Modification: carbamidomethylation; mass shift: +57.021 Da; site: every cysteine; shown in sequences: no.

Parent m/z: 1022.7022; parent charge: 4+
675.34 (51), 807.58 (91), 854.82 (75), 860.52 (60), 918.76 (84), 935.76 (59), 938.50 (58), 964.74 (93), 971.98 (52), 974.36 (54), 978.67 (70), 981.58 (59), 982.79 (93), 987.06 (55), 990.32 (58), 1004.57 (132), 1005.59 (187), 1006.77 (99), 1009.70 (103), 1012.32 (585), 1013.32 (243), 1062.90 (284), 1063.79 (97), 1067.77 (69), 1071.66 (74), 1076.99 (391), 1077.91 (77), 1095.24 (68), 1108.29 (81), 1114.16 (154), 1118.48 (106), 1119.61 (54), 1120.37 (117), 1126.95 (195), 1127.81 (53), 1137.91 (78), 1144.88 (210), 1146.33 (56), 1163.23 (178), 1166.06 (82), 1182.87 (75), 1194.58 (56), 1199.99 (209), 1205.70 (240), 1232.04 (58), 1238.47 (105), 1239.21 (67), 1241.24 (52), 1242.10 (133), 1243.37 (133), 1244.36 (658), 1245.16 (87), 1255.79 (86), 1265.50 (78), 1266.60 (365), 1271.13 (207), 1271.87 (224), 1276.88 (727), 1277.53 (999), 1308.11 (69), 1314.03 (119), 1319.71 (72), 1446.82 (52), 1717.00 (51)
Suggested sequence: MQVDQEEPHVEEQQQQTPAENKAESEEMETSQAGSK as its M+1 isotope
Match confidence: long shot
Other possibilities: MQVDQEEPHVEEQQQQTPAEN[Deamidated]KAESEEMETSQAGSK (long shot)
A deamidated peptide is hard to tell from a heavier isotope of the unmodified one.
Observed mass: 4086.780 Da (M+1 peak)
Ion assignments, taking the likeliest candidate:
675.34 51 none
807.58 91 y8
854.82 75 none
860.52 60 b7
918.76 84 none
935.76 59 none
938.50 58 y9
964.74 93 b25+++
971.98 52 none
974.36 54 none
978.67 70 none
981.58 59 none
982.79 93 b16++
987.06 55 none
990.32 58 none
1004.57 132 none
1005.59 187 none
1006.77 99 none
1009.70 103 none
1012.32 585 y19++
1013.32 243 none
1062.90 284 y20++
1063.79 97 none
1067.77 69 none
1071.66 74 none
1076.99 391 none
1077.91 77 none
1095.24 68 none
1108.29 81 none
1114.16 154 none
1118.48 106 none
1119.61 54 none
1120.37 117 none
1126.95 195 y21++
1127.81 53 none
1137.91 78 none
1144.88 210 none
1146.33 56 none
1163.23 178 none
1166.06 82 none
1182.87 75 none
1194.58 56 none
1199.99 209 b31+++
1205.70 240 none
1232.04 58 none
1238.47 105 b21++
1239.21 67 none
1241.24 52 none
1242.10 133 none
1243.37 133 none
1244.36 658 none
1245.16 87 none
1255.79 86 none
1265.50 78 y12-H2O
1266.60 365 b33+++ or y12-NH3
1271.13 207 none
1271.87 224 none
1276.88 727 y34+++
1277.53 999 none
1308.11 69 none
1314.03 119 none
1319.71 72 none
1446.82 52 none
1717.00 51 none

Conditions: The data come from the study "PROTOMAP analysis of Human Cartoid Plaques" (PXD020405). The analysed material came from Homo sapiens. The sample: material: carotid atherosclerotic plaque tissue; clinical group: carotid atherosclerosis; method: SDS-PAGE in-gel tryptic digest, label-free LC-MS/MS; fraction: gel band 5. The digesting enzyme was trypsin. Fragmentation used: CID. Fragment m/z values are accurate only to about 0.5.